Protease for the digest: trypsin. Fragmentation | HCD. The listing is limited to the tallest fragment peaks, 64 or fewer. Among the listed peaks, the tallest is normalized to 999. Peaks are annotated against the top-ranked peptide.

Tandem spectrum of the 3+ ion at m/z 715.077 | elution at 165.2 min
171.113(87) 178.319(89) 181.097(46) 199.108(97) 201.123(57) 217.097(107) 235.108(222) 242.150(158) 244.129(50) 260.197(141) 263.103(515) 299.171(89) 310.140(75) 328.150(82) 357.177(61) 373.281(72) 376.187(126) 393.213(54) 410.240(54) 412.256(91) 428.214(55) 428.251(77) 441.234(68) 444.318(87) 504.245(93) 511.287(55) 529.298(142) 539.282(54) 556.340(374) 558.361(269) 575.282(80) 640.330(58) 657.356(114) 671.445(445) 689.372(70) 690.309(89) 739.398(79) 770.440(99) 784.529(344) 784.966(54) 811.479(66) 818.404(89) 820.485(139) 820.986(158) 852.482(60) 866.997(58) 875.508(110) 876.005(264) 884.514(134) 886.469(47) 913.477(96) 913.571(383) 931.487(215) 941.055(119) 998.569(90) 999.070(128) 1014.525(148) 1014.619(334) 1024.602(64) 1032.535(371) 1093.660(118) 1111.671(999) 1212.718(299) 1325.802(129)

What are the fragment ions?
260.197 → y2+ +LK
373.281 → y3+ +L
444.318 → y4+ +A
558.361 → y5+ +N
671.445 → y6+ +L
784.529 → y7+ +L
913.571 → y8+ +E
1014.619 → y9+ +T
1111.671 → y10+ +P
556.340 → y10++
1212.718 → y11+ +T
1325.802 → y12+ +L
784.966 → y14++ +DK
820.485 → y15++ +A
884.514 → y16++ +Q
941.055 → y17++ +I
998.569 → y18++ +D
263.103 → b2+ +FD
376.187 → b3+ +I
504.245 → b4+ +Q
575.282 → b5+ +A
690.309 → b6+ +D
818.404 → b7+ +K
931.487 → b8+ +L
1032.535 → b9+ +T
1093.660 → y10-H2O+
811.479 → y15-H2O++
875.508 → y16-H2O++
876.005 → y16-NH3++
913.477 → b8-H2O+
1014.525 → b9-H2O+
235.108 → a2+
171.113 → int TP-CO
181.097 → int TP-H2O
199.108 → int TP
242.150 → int IQ
244.129 → int DK
299.171 → int LNA
310.140 → int PTE-H2O
328.150 → int PTE
357.177 → int DIQ
412.256 → int LLNA
428.214 → int DIQA
428.251 → int ADKL
441.234 → int PTEL
820.986 → y15++ isotope
999.070 → y18++ isotope

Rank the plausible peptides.
FDIQADKLTPTELLNALLK
Chance of being right: 0.90

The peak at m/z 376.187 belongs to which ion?
m/z 376.187 corresponds to b3+, i.e. the first 3 residues (FDI), charge 1+.

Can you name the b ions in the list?
b2, b3, b4, b5, b6, b7, b8 and b9.

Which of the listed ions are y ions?
y2, y3, y4, y5, y6, y7, y8, y9, y10, y11, y12, y14, y15, y16, y17 and y18.